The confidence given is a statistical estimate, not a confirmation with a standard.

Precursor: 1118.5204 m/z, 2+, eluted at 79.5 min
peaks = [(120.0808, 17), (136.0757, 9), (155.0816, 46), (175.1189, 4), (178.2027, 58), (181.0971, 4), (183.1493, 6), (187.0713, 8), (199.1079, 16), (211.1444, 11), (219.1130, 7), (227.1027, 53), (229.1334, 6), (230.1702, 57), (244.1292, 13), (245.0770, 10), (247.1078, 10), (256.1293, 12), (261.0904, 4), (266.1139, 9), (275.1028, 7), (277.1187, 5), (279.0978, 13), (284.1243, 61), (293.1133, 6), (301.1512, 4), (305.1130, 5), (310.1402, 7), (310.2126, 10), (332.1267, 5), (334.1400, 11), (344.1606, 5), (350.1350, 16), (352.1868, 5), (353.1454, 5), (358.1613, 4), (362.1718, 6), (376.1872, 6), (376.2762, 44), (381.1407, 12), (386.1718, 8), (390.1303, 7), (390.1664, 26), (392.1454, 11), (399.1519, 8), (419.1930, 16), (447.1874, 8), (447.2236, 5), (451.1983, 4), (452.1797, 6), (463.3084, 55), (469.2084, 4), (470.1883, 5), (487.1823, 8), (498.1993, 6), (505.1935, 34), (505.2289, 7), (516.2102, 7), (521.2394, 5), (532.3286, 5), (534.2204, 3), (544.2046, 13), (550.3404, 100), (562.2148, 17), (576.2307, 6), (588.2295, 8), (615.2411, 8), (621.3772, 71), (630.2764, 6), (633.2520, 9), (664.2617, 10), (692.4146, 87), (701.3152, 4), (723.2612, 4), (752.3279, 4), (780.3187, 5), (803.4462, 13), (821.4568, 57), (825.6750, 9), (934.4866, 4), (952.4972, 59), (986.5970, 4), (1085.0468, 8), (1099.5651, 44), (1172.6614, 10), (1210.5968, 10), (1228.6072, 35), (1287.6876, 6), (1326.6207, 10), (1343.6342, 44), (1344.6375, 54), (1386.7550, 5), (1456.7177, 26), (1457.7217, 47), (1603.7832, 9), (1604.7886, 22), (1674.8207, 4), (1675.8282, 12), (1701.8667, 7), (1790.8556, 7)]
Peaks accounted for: 376.2762 (y1 +K[+229.1629]), 463.3084 (y2 +S), 550.3404 (y3 +S), 621.3772 (y4 +A), 692.4146 (y5 +A), 821.4568 (y6 +E), 952.4972 (y7 +M), 1099.5651 (y8 +F), 1228.6072 (y9 +E), 1343.6342 (y10 +D), 1456.7177 (y11 +L), 1603.7832 (y12 +F), 1674.8207 (y13 +A), 155.0816 (b2 +GP), 284.1243 (b3 +E), 447.1874 (b4 +Y), 562.2148 (b5 +D), 633.2520 (b6 +A), 780.3187 (b7 +F), 532.3286 (y3-H2O), 803.4462 (y6-H2O), 934.4866 (y7-H2O), 1210.5968 (y9-H2O), 1326.6207 (y10-NH3), 266.1139 (b3-H2O), 544.2046 (b5-H2O), 615.2411 (b6-H2O), 256.1293 (a3), 419.1930 (a4), 534.2204 (a5), 752.3279 (a7), 187.0713 (int(DA)), 199.1079 (int(PE-CO)), 219.1130 (int(AF)), 227.1027 (int(PE)), 245.0770 (int(DE)), 261.0904 (int(ME)), 275.1028 (int(EY-H2O)), 277.1187 (int(EF)), 279.0978 (int(YD)), 293.1133 (int(EY)), 332.1267 (int(MEA)), 334.1400 (int(DAF)), 350.1350 (int(YDA)), 358.1613 (int(LDE)), 376.1872 (int(FLD)), 390.1664 (int(PEY)), 392.1454 (int(DEF)), 447.2236 (int(DAFL)), 505.1935 (int(PEYD)), 505.2289 (int(FLDE)), 576.2307 (int(PEYDA)), 120.0808 (F immonium), 136.0757 (Y immonium), 230.1702 (tag ion), 1344.6375 (y10 M+1), 1457.7217 (y11 M+1)
Likeliest peptide: GPEYDAFLDEFMEAASSK[+229.1629], near certain, 99%
PTMs: a TMT 6/10/11-plex tag on K18
Molecular formula: C97[13C]4H147N20[15N]O34S
Intensity explained: 79%
Cleavages seen: 16 of 17
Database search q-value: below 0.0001
Protein's organism: Mus musculus
Observed mass: 2235.026 Da

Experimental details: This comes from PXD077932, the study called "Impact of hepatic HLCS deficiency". Species sampled: Mus musculus. Proteins were proteolysed with trypsin. The measurements used Orbitrap Fusion Lumos as the mass spectrometer and HCD for fragmentation.